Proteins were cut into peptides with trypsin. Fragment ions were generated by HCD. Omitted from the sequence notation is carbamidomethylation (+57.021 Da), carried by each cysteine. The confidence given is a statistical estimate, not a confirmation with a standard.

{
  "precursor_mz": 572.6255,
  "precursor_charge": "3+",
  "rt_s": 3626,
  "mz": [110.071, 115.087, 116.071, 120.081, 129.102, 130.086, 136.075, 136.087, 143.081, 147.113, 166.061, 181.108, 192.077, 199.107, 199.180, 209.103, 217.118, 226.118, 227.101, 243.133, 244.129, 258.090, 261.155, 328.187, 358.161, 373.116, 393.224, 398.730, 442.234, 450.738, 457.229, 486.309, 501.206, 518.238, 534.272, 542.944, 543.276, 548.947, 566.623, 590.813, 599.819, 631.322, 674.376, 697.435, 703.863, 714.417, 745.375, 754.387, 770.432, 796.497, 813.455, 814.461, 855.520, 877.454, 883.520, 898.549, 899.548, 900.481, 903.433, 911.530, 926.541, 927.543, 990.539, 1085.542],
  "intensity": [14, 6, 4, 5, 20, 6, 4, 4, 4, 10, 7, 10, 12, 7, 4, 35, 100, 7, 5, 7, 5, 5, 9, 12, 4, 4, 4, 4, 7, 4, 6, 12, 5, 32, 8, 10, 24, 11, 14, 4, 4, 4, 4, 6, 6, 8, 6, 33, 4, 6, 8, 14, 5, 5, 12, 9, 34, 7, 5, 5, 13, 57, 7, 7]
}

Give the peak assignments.
209.103	b2
754.387	y13^2+
518.238	y4
543.276	b10^2+
129.102	y1-H2O
566.623	parent-H2O^3+
110.071	immonium H
548.947	y14^3+
181.108	a2
147.113	y1
261.155	y2
534.272	b10-H2O^2+
1085.542	b10
130.086	y1-NH3
703.863	y12^2+
903.433	y8
244.129	y2-NH3
120.081	immonium F
631.322	y5
450.738	b8^2+
599.819	b11^2+
590.813	b11-H2O^2+

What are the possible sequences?
AHTSRFISANLPCNK (99%)